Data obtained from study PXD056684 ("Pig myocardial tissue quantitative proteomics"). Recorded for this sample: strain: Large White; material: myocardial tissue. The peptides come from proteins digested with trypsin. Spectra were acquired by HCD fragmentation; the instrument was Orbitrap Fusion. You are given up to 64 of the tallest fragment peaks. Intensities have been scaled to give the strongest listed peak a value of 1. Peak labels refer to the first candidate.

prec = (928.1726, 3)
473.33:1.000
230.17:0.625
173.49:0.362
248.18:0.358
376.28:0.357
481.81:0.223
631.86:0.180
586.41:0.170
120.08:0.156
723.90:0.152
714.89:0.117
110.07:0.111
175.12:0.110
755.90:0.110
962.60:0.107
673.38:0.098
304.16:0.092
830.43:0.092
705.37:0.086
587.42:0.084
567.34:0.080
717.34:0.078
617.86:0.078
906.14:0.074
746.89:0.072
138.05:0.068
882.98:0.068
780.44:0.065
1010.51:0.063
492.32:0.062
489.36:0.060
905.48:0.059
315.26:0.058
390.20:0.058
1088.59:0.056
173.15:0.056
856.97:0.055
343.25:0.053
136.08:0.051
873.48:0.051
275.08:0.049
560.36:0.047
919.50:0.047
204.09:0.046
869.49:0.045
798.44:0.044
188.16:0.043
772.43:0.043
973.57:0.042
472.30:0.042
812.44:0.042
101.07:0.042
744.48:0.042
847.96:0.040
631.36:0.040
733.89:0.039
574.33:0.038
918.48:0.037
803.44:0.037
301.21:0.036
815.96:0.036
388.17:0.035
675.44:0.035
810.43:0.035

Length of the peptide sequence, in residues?
Residues: 18.

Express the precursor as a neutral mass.
Take the m/z, subtract 1.00728, multiply what remains by 3, and you get 2781.496 Da.

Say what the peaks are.
m/z 376.28: y1 +K[TMT6plex]
m/z 473.33: y2 +P
m/z 586.41: y3 +L
m/z 973.57: y6 +C[Carbamidomethyl]NL
m/z 1088.59: y7 +D
m/z 587.42: b1 +[TMT6plex]-K[TMT6plex]
m/z 962.60: b4 +FLD
m/z 481.81: b4²⁺
m/z 567.34: b6²⁺ +GN
m/z 631.86: b7²⁺ +E
m/z 705.37: b8²⁺ +M[Oxidation]
m/z 755.90: b9²⁺ +T
m/z 812.44: b10²⁺ +L
m/z 847.96: b11²⁺ +A
m/z 905.48: b12²⁺ +D
m/z 746.89: b9-H2O²⁺
m/z 803.44: b10-H2O²⁺
m/z 275.08: internal C[Carbamidomethyl]N
m/z 388.17: internal C[Carbamidomethyl]NL
m/z 120.08: imm F
m/z 230.17: intact tag

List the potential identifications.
{"[TMT6plex]-K[TMT6plex]FLDGNEM[Oxidation]TLADC[Carbamidomethyl]NLLPK[TMT6plex]": "99%"}

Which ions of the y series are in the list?
y1, y2, y3, y6 and y7.

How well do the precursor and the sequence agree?
m/z calculated: 928.1744. Resulting error: -1.9 ppm.

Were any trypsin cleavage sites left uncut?
Yes, 1: after K1.

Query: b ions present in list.
b1, b4, b6, b7, b8, b9, b10, b11 and b12.